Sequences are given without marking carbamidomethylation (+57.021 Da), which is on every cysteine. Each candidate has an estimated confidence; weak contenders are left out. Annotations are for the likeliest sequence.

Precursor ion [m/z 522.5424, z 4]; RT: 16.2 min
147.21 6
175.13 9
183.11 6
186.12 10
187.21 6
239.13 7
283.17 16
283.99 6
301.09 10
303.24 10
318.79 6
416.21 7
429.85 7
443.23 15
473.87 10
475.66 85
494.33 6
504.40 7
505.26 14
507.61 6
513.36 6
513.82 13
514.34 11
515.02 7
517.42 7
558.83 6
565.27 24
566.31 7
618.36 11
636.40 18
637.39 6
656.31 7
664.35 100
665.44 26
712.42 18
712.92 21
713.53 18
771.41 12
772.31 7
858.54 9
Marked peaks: 664.35 is b6; 475.66 is y13^3+; 665.44 is b6 iso1; 565.27 is b5; 712.42 is y13^2+; 636.40 is a6; 283.17 is b5^2+; 443.23 is y12^3+; 771.41 is b15-NH3^2+ or b15-H2O^2+; 514.34 is y9-H2O^2+ or b15-H2O^3+; 473.87 is y8^2+; 303.24 is y2; 175.13 is y1; 858.54 is b8; 429.85 is b8^2+; 566.31 is b5 iso1; 558.83 is y10^2+; 494.33 is b4
First choice: RHEAAVPPLAVSSSRPEKR
Estimated confidence: 0.99
Calculated mass: 2086.1396 Da; Mass error: +0.4 ppm; Explained intensity: 67%; Bond coverage: 9 of 18; From protein: Zinc finger CCCH domain-containing protein 14 (Zc3h14, Q8BJ05); Location: 109-127

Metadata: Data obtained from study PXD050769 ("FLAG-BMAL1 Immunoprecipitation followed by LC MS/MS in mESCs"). Biological source: Mus musculus. The study maps the nuclear interactome of the circadian transcription factor BMAL1 in mouse embryonic stem cells. Anti-FLAG immunoprecipitations from nuclear extracts of FLAG-BMAL1 expressing cells are compared with control immunoprecipitations from parental JM8 cells, in duplicate. Recorded for this sample: strain: embryonic stem cells; material: nuclear extract; genotype: FLAG-BMAL1 expressing; treatment: anti-FLAG immunoprecipitation; extract: anti-FLAG pull-down, on-bead tryptic digest. Protein cleavage by trypsin. Run on LTQ Orbitrap, fragmented with HCD. Fragment tolerance: 0.5 m/z.